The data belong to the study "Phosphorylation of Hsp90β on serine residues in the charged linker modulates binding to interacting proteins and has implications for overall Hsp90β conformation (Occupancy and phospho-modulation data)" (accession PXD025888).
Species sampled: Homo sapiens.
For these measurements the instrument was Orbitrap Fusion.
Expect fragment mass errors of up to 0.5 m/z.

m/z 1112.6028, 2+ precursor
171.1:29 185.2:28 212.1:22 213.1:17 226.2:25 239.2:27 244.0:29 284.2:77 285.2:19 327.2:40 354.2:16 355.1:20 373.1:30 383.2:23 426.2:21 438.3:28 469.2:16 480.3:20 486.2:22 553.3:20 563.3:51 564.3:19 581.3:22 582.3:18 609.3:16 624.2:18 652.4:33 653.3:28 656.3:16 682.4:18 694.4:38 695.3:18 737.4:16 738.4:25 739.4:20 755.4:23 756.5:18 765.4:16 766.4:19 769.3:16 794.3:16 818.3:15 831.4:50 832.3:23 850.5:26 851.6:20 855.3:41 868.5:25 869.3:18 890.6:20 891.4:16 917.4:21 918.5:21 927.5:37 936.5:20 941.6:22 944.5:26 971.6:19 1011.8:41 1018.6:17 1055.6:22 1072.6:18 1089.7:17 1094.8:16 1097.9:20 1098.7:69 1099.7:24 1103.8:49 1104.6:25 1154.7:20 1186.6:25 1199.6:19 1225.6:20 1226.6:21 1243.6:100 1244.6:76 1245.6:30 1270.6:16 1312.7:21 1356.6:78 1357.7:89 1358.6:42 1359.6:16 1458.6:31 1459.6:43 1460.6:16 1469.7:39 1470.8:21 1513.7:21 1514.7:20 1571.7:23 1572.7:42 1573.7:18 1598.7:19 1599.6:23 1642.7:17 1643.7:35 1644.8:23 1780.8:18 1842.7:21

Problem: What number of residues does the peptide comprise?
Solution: Number of residues: 20.

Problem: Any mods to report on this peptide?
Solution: Yes. Modification list: a heavy SILAC label on K20.

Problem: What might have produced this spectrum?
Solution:
1. GLLVNEEILGNQIHMHVTAK[+8.0142] - 0.99

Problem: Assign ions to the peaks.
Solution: b2 171.1; y2 226.2; b3 284.2; y3 327.2; b4 383.2; y4 426.2; b5-17 480.3; y5 563.3; y5 iso1 564.3; b6-17 609.3; y6 694.4; y6 iso1 695.3; b7-18 737.4; b7-17 738.4; b7 755.4; y7 831.4; y7 iso1 832.3; b8-18 850.5; b8 868.5; y8-17 927.5; y8 944.5; y9-17 1055.6; y9 1072.6; parent-18^2 1103.8; y10 1186.6; y11-18 1225.6; y11-17 1226.6; y11 1243.6; y11 iso1 1244.6; y12 1356.6; y13 1469.7; y13 iso1 1470.8; b14-17 1513.7; b14-17 iso1 1514.7; y14 1598.7

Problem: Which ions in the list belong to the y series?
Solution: y2, y3, y4, y5, y6, y7, y8, y9, y10, y11, y12, y13 and y14.

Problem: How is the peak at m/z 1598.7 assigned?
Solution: The identity of the m/z 1598.7 peak is y14: the last 14 residues (EILGNQIHMHVTAK), charge 1+.